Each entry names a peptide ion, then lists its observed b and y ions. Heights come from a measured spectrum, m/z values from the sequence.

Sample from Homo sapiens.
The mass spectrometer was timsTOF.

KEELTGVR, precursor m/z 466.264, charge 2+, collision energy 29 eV
331.209 ... 43 (y(3)+)
387.187 ... 35 (b(3)+)
432.257 ... 52 (y(4)+)
500.271 ... 20 (b(4)+)
545.341 ... 100 (y(5)+)
658.341 ... 27 (b(6)+)
674.383 ... 94 (y(6)+)
757.409 ... 26 (b(7)+)
803.426 ... 78 (y(7)+)

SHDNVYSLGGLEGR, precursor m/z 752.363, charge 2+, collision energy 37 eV
454.168 ... 46 (b(4)+)
553.237 ... 100 (b(5)+)
588.310 ... 41 (y(6)+)
716.300 ... 69 (b(6)+)
951.489 ... 57 (y(9)+)
1050.558 ... 23 (y(10)+)
1164.601 ... 25 (y(11)+)

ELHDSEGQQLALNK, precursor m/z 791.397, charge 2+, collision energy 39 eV
374.240 ... 85 (y(3)+)
380.193 ... 79 (b(3)+)
445.277 ... 60 (y(4)+)
495.220 ... 83 (b(4)+)
558.361 ... 86 (y(5)+)
582.252 ... 90 (b(5)+)
686.420 ... 12 (y(6)+)
711.294 ... 67 (b(6)+)
814.478 ... 41 (y(7)+)
871.500 ... 52 (y(8)+)
896.374 ... 24 (b(8)+)
1024.433 ... 64 (b(9)+)
1087.574 ... 14 (y(10)+)
1137.517 ... 58 (b(10)+)
1321.638 ... 100 (b(12)+)